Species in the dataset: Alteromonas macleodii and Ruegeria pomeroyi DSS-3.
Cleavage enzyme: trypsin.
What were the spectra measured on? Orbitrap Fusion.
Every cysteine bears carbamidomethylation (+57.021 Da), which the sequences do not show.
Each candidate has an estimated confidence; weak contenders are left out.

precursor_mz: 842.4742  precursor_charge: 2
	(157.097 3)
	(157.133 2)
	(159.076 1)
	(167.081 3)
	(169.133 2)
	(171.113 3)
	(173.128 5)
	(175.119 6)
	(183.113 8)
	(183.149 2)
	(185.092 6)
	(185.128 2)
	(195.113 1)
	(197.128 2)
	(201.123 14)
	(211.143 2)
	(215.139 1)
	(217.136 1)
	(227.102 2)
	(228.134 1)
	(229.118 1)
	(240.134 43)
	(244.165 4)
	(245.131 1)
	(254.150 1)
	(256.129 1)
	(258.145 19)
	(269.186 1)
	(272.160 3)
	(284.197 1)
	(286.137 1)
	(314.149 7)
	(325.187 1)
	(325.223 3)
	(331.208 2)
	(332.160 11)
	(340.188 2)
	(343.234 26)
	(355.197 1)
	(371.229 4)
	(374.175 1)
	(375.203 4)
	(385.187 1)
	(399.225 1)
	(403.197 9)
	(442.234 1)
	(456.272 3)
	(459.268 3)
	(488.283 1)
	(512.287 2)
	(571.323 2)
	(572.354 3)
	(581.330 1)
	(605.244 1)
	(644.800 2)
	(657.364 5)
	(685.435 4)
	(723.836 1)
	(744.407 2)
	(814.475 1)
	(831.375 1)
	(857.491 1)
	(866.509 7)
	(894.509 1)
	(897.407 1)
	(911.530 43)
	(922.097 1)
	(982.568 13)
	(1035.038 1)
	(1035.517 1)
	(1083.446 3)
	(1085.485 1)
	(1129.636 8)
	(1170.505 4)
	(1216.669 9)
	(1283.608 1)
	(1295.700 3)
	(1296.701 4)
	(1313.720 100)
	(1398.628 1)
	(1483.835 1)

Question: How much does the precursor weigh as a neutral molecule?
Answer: Applying (m/z − 1.00728) × 2 yields 1682.934 Da.

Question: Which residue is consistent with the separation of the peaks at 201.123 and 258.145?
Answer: A gap of 57.022 fits glycine (G), residue mass 57.021.

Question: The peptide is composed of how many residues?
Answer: Residues: 16.

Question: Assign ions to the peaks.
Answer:
| m/z | ion |
|---|---|
| 1313.720 | y12 |
| 240.134 | b3-H2O |
| 911.530 | y8 |
| 343.234 | a4 |
| 258.145 | b3 |
| 201.123 | b2 |
| 982.568 | y9 |
| 332.160 | int PSF |
| 403.197 | int PSFA |
| 1216.669 | y11 |
| 183.113 | b2-H2O |
| 1129.636 | y10 |
| 314.149 | int PSF-H2O |
| 175.119 | y1 |
| 185.092 | int PS |
| 657.364 | y12²⁺ |
| 173.128 | a2 |
| 371.229 | b4 |
| 685.435 | y6 |
| 1296.701 | y12-NH3 |
| 272.160 | int TGI |
| 167.081 | int PS-H2O |
| 456.272 | y8²⁺ |
| 1295.700 | y12-H2O |
| 157.097 | int GV |
| 572.354 | y5 |
| 171.113 | int GI |
| 459.268 | y4 |
| 340.188 | int PEL |
| 331.208 | y3 |
| 227.102 | int PE |
| 183.149 | int IP-CO |
| 211.143 | int IP |
| 1483.835 | y14 |
| 159.076 | int TG |
| 894.509 | y8-NH3 |
| 355.197 | int GIPS |
| 254.150 | int TGI-H2O |
| 814.475 | y7 |
| 581.330 | int PELLQ |

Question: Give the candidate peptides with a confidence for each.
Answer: VTGIPSFAPELLQGVR 99%